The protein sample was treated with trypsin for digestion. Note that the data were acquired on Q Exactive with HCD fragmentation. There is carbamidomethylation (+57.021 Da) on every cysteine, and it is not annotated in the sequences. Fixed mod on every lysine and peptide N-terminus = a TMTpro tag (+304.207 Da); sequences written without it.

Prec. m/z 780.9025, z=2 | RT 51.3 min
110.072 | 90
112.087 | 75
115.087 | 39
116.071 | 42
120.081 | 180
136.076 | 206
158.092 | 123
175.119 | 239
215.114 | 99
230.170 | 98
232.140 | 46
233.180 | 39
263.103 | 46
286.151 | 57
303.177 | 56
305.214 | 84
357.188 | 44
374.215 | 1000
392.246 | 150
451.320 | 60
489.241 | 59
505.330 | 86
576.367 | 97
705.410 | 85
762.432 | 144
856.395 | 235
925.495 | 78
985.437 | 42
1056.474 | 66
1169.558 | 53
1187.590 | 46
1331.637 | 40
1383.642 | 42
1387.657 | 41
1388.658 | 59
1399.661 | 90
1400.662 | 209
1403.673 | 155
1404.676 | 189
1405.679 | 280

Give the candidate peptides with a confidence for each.
SLAEGYFDAAGR (0.99)

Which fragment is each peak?
112.087 Imm-R-NH3, 120.081 Imm-F, 136.076 Imm-Y, 158.092 y1-NH3, 175.119 y1, 215.114 y2-NH3, 232.140 y2, 263.103 int(FD), 286.151 y3-NH3, 303.177 y3, 305.214 cleaved tag, 357.188 y4-NH3, 374.215 y4, 392.246 b1, 489.241 y5, 505.330 b2, 576.367 b3, 705.410 b4, 762.432 b5, 856.395 y8, 925.495 b6, 985.437 y9, 1056.474 y10, 1169.558 y11, 1187.590 b8

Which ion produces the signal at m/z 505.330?
The identity of the m/z 505.330 peak is b2: the first 2 residues (SL), charge 1+.